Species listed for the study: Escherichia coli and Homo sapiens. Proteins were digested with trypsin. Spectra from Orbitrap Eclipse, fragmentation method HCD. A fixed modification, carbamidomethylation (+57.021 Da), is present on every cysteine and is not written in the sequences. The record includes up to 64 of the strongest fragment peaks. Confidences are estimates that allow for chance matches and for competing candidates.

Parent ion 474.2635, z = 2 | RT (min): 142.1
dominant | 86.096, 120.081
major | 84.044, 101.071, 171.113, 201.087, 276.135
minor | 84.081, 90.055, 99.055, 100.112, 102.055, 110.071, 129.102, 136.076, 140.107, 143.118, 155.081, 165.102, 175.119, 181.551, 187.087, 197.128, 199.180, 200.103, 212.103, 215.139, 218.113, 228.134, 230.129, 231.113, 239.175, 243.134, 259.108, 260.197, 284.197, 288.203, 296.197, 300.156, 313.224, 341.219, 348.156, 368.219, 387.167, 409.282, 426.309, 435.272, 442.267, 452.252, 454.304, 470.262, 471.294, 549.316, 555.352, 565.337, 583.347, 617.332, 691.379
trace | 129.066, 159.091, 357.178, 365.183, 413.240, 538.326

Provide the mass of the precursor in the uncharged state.
946.512 Da, which is the difference m/z − 1.00728 multiplied by 2.

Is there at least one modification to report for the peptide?
No modifications to list.

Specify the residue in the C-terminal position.
The residue is alanine (A).

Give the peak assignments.
90.055 is y1 +A; 218.113 is y2 +Q; 365.183 is y3 +F; 171.113 is b2 +LG; 284.197 is b3 +L; 341.219 is b4 +G; 454.304 is b5 +L; 583.347 is b6 +E; 200.103 is y2-H2O; 201.087 is y2-NH3; 348.156 is y3-NH3; 565.337 is b6-H2O; 143.118 is a2; 313.224 is a4; 426.309 is a5; 555.352 is a6; 215.139 is internal LE-CO; 228.134 is internal GLG; 243.134 is internal LE; 276.135 is internal FQ; 300.156 is internal GLE; 413.240 is internal LGLE; 84.044 is Imm-E-H2O; 86.096 is Imm-L/I; 101.071 is Imm-Q; 102.055 is Imm-E; 120.081 is Imm-F

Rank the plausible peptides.
LGLGLEFQA
P(correct): 99%

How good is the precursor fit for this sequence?
Compared with the calculated m/z (474.2635), the error amounts to +0.1 ppm.

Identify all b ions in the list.
b2, b3, b4, b5 and b6.